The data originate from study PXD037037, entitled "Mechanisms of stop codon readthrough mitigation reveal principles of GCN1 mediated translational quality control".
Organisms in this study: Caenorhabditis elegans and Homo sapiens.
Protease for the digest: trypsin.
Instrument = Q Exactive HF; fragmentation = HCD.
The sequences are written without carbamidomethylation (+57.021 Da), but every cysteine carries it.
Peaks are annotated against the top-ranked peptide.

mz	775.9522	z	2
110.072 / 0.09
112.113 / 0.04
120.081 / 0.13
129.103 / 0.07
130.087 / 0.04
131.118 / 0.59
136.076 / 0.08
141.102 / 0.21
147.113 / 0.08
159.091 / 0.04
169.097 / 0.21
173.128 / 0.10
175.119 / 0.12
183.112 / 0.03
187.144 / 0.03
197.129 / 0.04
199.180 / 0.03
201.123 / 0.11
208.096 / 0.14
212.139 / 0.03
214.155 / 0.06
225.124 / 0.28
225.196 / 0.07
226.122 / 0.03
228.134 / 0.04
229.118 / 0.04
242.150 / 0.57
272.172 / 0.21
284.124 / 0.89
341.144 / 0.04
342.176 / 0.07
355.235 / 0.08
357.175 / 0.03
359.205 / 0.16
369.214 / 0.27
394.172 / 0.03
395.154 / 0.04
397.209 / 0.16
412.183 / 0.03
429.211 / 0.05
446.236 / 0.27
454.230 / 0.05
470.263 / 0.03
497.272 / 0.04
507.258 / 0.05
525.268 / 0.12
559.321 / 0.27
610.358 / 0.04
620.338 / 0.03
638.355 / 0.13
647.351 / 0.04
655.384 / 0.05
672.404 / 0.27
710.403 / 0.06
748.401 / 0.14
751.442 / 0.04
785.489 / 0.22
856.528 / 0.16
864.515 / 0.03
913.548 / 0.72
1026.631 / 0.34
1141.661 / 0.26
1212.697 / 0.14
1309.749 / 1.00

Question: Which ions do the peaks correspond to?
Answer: 175.12 [y1 +R] | 359.21 [y3 +PS] | 446.24 [y4 +S] | 559.32 [y5 +L] | 672.40 [y6 +I] | 785.49 [y7 +L] | 856.53 [y8 +A] | 913.55 [y9 +G] | 1026.63 [y10 +I] | 1141.66 [y11 +D] | 1212.70 [y12 +A] | 1309.75 [y13 +P] | 655.38 [y13(2+)] | 242.15 [b2 +LQ] | 525.27 [b5 +PAD] | 638.36 [b6 +I] | 342.18 [y3-NH3] | 429.21 [y4-NH3] | 710.40 [y14-H2O(2+)] | 225.12 [b2-NH3] | 507.26 [b5-H2O] | 620.34 [b6-H2O] | 748.40 [b8-H2O] | 214.16 [a2] | 497.27 [a5] | 610.36 [a6] | 141.10 [internal PA-CO] | 169.10 [internal PA] | 173.13 [internal LS-CO] | 183.11 [internal LS-H2O] | 201.12 [internal LS] | 229.12 [internal DI] | 284.12 [internal PAD] | 355.24 [internal IGAL] | 357.18 [internal ADIG] | 397.21 [internal PADI] | 412.18 [internal QPAD] | 454.23 [internal PADIG]

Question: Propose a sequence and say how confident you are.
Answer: LQPADIGALILSPSR
Assignment confidence: almost certain, 99%

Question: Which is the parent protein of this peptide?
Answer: Probable ATP-dependent RNA helicase DDX55 homolog (ZK512.2, P34640, Caenorhabditis elegans), residues 76 to 90; number of other genes with the same peptide: 1.

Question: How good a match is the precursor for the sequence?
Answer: Theoretical m/z 775.9487; mass error +4.5 ppm.

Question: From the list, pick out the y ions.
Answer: y1, y3, y4, y5, y6, y7, y8, y9, y10, y11, y12 and y13.

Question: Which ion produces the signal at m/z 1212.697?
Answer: The ion at m/z 1212.697 is y12, corresponding to the last 12 residues (ADIGALILSPSR), charge 1+.